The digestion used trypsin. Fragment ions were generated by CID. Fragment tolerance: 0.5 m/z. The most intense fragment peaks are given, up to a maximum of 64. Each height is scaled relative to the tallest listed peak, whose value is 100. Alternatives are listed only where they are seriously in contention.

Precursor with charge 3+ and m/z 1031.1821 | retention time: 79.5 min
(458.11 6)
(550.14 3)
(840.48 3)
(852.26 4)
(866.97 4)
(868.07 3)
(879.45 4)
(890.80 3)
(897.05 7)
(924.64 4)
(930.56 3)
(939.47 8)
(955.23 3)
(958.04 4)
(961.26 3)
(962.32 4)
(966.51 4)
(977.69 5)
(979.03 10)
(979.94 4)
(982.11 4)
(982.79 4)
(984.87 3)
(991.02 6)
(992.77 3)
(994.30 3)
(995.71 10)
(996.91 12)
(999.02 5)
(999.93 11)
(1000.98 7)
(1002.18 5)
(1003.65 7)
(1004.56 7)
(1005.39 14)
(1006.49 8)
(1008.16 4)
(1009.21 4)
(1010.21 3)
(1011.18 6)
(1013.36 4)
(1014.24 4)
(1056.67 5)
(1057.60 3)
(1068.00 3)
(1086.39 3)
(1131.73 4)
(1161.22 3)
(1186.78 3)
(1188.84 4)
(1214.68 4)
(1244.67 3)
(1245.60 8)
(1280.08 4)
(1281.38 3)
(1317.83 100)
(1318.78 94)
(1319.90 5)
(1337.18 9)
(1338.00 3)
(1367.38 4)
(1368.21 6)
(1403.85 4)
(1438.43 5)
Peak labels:
1214.68 y11
1317.83 y23^2
1367.38 y24^2
1438.43 y26^2
458.11 b5
939.47 b17^2
1003.65 b18^2
1131.73 b20^2
1244.67 b22^2
1280.08 b23^2
1005.39 y18-NH3^2
Proposed sequence: SEAAVPPWVESHDEETIQQQILALSADK [90%]
Chemical formula: C135H211N35O48 | Monoisotopic mass: 3090.5146 Da | Order taken from the database: S1-E2, P6-I17, L24-K28